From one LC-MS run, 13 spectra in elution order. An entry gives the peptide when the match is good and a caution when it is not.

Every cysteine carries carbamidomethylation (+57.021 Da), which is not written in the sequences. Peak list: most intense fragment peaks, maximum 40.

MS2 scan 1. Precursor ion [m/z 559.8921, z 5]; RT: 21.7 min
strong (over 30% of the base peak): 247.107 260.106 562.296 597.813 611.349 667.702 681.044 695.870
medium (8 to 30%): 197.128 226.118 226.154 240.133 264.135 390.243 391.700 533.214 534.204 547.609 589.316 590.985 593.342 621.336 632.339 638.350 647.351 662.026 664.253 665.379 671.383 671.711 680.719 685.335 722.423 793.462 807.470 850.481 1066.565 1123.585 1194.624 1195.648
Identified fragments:
y5	722.423
y6	793.462
y7	850.481
y9	1066.565
y10	1123.585
y10++	562.296
y11	1194.624
y11++	597.813
y12++	647.351
y13++	695.870
y18+++	667.702
y12-H2O++	638.350
b4-H2O	533.214
b4-NH3	534.204
b5-H2O	664.253
a2	264.135
internal PV	197.128
internal QP	226.118
internal PK	226.154
internal MQ	260.106
internal PKEKQ	611.349
Candidate: QYMQMLPKEKQPVAGSEGAQYRKK
Match confidence: 90%
Precursor error: -0.6 ppm
Species: Homo sapiens

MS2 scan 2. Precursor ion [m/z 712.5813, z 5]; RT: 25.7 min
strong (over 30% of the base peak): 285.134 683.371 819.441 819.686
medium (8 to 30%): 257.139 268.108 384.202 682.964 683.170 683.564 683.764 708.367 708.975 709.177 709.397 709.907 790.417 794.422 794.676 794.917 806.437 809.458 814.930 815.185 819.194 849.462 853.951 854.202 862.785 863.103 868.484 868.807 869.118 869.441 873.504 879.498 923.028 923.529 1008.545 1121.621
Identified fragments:
y8	879.498
y9	1008.545
y10	1121.621
y15++	809.458
y16++	873.504
y17++	923.028
y23+++	806.437
y32^5	682.964
b2	285.134
b3	384.202
a2	257.139
parent-NH3^5	708.975
y32^5 M+1	683.170
y32^5 M+2	683.371
parent-NH3^5 M+1	709.177
y17++ M+1	923.529
Candidate: FHVEEEGKGKDASGNKVKAEPAKIEAFRASLSK via the M+1 peak
Match confidence: 90%
Species: Homo sapiens

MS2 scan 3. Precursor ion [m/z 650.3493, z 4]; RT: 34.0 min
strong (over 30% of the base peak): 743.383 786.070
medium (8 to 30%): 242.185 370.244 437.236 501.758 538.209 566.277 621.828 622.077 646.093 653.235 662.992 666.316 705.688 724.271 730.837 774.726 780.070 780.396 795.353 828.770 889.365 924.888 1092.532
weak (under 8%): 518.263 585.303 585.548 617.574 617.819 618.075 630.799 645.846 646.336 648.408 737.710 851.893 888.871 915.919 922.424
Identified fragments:
y5	518.263
y8++	437.236
y9++	501.758
y10++	566.277
y11++	630.799
y12++	666.316
y13++	730.837
y14++	795.353
y15++	851.893
y17+++	662.992
y18+++	705.688
y19+++	743.383
y20+++	786.070
y21+++	828.770
y21++++	621.828
b2	242.185
b3	370.244
parent-NH3++++	645.846
y21++++ M+1	622.077
parent-NH3++++ M+1	646.093
Candidate: LKQLKRQLEEAEEEAQRANASR via the M+1 peak
Match confidence: 90%
Species: Homo sapiens

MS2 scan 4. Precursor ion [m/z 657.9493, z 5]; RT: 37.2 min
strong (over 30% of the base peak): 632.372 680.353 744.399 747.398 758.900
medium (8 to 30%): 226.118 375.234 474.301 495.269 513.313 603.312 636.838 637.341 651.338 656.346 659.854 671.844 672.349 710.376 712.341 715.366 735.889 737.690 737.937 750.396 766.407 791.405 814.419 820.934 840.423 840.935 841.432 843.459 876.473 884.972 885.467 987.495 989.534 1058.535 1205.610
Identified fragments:
y3	375.234
y4	474.301
y6	632.372
y7	747.398
y9	989.534
y9++	495.269
y11	1205.610
y11++	603.312
y12++	659.854
y13++	710.376
y14++	758.900
b7	715.366
b8	814.419
b13++	671.844
b14++	735.889
b16++	820.934
b17++	884.972
b19+++	656.346
y12-NH3++	651.338
y14-NH3++	750.396
b17-NH3++	876.473
internal QP	226.118
b13++ M+1	672.349
b17++ M+1	885.467
Candidate: KGEITGEVRMPSGKVAQPTITDNKDGTVTVR via the M+1 peak
Match confidence: 90%
Species: Homo sapiens

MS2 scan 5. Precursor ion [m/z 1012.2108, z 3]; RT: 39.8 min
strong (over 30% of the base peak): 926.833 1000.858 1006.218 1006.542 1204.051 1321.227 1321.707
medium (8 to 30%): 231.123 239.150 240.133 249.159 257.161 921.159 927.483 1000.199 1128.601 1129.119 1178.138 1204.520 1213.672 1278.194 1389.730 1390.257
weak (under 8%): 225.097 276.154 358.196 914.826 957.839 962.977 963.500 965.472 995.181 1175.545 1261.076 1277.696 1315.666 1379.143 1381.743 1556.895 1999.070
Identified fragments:
y2	276.154
y13	1556.895
y19++	1128.601
y20++	1178.138
y21++	1213.672
y22++	1277.696
y23++	1321.227
y24++	1389.730
b2	257.161
b2-H2O	239.150
b2-NH3	240.133
parent-H2O+++	1006.218
parent-NH3+++	1006.542
internal HS	225.097
y22++ M+1	1278.194
Candidate: QKHSQAVEELAEQLEQTKRVKANLEK
Match confidence: 90%
Precursor error: -3.3 ppm
Species: Homo sapiens

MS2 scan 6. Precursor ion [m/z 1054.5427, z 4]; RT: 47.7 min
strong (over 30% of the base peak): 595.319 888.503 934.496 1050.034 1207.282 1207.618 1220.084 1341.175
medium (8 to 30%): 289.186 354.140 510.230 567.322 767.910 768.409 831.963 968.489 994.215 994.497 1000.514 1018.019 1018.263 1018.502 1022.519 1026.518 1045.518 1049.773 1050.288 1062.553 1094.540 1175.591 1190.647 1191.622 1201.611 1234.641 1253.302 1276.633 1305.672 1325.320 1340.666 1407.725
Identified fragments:
y3	289.186
y8	934.496
y9	1062.553
y10	1190.647
y11	1305.672
y17++	968.489
y21++	1220.084
y22++	1276.633
y23++	1340.666
y33+++	1207.282
b5	595.319
b12	1234.641
b15++	767.910
b16++	831.963
b17++	888.503
y9-NH3	1045.518
a5	567.322
parent-NH3++++	1050.034
internal SEH	354.140
b15++ M+1	768.409
parent-NH3++++ M+1	1050.288
y33+++ M+1	1207.618
y23++ M+1	1341.175
Candidate: IKSEHPGLSIGDTAKKLGEMWSEQSAKDKQPYEQKAAK via the M+1 peak
Match confidence: 90%
Species: Homo sapiens

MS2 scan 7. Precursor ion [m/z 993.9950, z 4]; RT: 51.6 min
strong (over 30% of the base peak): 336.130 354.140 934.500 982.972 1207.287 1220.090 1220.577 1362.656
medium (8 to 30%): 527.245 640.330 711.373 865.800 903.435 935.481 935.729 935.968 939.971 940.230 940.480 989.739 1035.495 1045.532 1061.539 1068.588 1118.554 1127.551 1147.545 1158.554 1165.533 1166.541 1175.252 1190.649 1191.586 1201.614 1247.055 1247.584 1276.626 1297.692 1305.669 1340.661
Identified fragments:
y8	934.500
y10	1190.649
y11	1305.669
y18++	1061.539
y21++	1220.090
y22++	1276.626
y23++	1340.661
y33+++	1207.287
b3	354.140
b12	1165.533
b14++	711.373
b21++	1127.551
b22++	1191.586
y9-NH3	1045.532
b3-H2O	336.130
b12-H2O	1147.545
b21-H2O++	1118.554
parent-NH3++++	989.739
Candidate: SEHPGLSIGDTAKKLGEMWSEQSAKDKQPYEQKAAK
Match confidence: 90%
Precursor error: -4.5 ppm
Species: Homo sapiens

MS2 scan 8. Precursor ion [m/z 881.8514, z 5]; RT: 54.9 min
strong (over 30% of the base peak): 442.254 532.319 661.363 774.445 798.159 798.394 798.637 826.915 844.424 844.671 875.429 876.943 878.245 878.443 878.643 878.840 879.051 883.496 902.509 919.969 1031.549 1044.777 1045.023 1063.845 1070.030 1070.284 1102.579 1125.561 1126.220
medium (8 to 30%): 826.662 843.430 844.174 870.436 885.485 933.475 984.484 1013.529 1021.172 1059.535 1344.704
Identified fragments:
y4	532.319
y5	661.363
y6	774.445
y7	902.509
y8	1031.549
y9	1102.579
y11	1344.704
y28+++	1125.561
b16++	933.475
b22+++	878.443
b27+++	1063.845
y7-NH3	885.485
b9-NH3	1013.529
parent-NH3^5	878.245
Candidate: KTLEEEAKTHEAQIQEMRQKHSQAVEELAEQLEQTKR via the M+1 peak
Match confidence: 85%
Could also be: something else - 15%
Species: Homo sapiens

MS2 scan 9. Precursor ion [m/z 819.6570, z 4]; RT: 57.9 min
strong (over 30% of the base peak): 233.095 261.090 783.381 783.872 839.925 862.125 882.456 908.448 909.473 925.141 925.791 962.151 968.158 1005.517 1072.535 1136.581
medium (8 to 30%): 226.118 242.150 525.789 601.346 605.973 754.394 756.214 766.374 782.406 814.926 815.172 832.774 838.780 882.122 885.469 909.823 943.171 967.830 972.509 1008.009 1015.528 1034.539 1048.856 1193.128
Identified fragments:
y6	766.374
y8++	525.789
y13++	783.381
y14++	839.925
y15++	908.448
y15+++	605.973
y16++	972.509
y17++	1008.009
y18++	1072.535
y19++	1136.581
y20++	1193.128
y22+++	882.122
y23+++	925.141
y24+++	967.830
y25+++	1005.517
y25++++	754.394
b2	261.090
b15-NH3++	882.456
a2	233.095
internal IQ	242.150
y24+++ M+1	968.158
Candidate: MEIQEMQLKEAKHIAEEADRKYEEVAR via the M+1 peak
Match confidence: 70%
Could also be: MEIQ[Deamidated]EMQLKEAKHIAEEADRKYEEVAR - 10%; MEIQEMQ[Deamidated]LKEAKHIAEEADRKYEEVAR - 10%
Species: Homo sapiens

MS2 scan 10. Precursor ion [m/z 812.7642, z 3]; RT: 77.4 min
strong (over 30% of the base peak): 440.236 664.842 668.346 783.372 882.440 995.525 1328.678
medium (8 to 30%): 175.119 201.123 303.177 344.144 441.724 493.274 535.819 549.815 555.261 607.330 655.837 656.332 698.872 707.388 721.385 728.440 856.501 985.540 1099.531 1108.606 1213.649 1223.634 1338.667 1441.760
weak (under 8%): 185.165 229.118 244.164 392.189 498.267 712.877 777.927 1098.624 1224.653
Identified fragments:
y1	175.119
y2	303.177
y3	440.236
y4	555.261
y5	668.346
y6	783.372
y6++	392.189
y7	882.440
y7++	441.724
y8	995.525
y8++	498.267
y9	1108.606
y10	1223.634
y11	1338.667
b6	728.440
b7	856.501
b8	985.540
b8++	493.274
b9	1098.624
b9++	549.815
b10	1213.649
b10++	607.330
b11	1328.678
b11++	664.842
b12	1441.760
b12++	721.385
b13++	777.927
b11-H2O++	655.837
b11-NH3++	656.332
b12-NH3++	712.877
internal LD-CO	201.123
internal LD	229.118
internal LDD	344.144
Candidate: TKTRLQQELDDLLVDLDHQR
Match confidence: 99%
Precursor error: -2.5 ppm
Species: Homo sapiens

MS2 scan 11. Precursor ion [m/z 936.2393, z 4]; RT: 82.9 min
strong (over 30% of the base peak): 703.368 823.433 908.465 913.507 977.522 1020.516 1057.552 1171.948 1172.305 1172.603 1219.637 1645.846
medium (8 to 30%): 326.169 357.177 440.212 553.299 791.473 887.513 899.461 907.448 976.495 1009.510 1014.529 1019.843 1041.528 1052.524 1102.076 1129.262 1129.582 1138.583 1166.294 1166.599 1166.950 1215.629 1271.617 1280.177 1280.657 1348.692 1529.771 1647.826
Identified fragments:
y6	791.473
y8	977.522
y9++	553.299
y10	1219.637
y14	1645.846
y14++	823.433
y21++	1215.629
y26+++	1019.843
y27+++	1057.552
y30+++	1171.948
b3	357.177
b8	899.461
b4-H2O	440.212
b10-NH3	1166.599
Candidate: NIETIINTFHQYSVKLGHPDTLNQGEFKELVR via the M+1 peak
Match confidence: 75%
Could also be: NIETIINTFHQ[Deamidated]YSVKLGHPDTLNQGEFKELVR - 10%; NIETIIN[Deamidated]TFHQYSVKLGHPDTLNQGEFKELVR - 5%
Species: Homo sapiens

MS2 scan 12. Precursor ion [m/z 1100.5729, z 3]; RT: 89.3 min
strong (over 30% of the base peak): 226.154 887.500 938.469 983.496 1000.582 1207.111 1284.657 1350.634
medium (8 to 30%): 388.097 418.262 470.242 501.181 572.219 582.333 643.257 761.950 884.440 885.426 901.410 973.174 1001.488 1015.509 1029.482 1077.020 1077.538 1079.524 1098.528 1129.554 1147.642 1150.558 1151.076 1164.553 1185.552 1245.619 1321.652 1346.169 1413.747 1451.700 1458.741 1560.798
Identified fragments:
y4	418.262
y8	887.500
y9	1000.582
y10	1147.642
y12	1413.747
y13	1560.798
y23++	1346.169
y25++	1458.741
b11	1185.552
b19++	1077.020
b20++	1150.558
b21++	1207.111
internal PMLQ	470.242
Candidate: VLGNPKSDEMNVKVLDFEHFLPMLQTVAK
Match confidence: 90%
Precursor error: -3.8 ppm
Species: Homo sapiens

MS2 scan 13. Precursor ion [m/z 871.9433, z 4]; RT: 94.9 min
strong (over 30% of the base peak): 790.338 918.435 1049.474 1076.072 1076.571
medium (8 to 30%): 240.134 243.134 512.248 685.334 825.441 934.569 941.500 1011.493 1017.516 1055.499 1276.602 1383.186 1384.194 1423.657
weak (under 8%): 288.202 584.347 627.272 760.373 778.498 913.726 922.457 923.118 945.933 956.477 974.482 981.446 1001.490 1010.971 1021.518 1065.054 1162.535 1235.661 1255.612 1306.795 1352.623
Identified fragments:
y4	512.248
y5	627.272
y6	790.338
y7	918.435
y8	1049.474
y9	1162.535
y10	1276.602
y11	1423.657
y22++	1383.186
y22+++	922.457
y12-NH3++	760.373
y15-NH3++	945.933
Candidate: ILEEPHPLMFQKLQDQIFNLMKYDSYSR via the M+1 peak
Match confidence: 85%
Could also be: something else - 15%
Species: Homo sapiens

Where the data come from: The sample originates from Homo sapiens. Proteomic study of a single rheumatoid arthritis patient with inadequate response to DMARDs, sampled before and after 4 months of IL6 receptor inhibition with tocilizumab. Five leukocyte populations (CD14, CD4, CD8, CD19, CD56) were isolated by positive enrichment and profiled, with three replicate runs per population and time point. Recorded for this sample: clinical group: rheumatoid arthritis; material: CD14+ monocytes; method: LC-MS/MS Q Exactive. Cleavage enzyme: trypsin. The fragments were produced by HCD.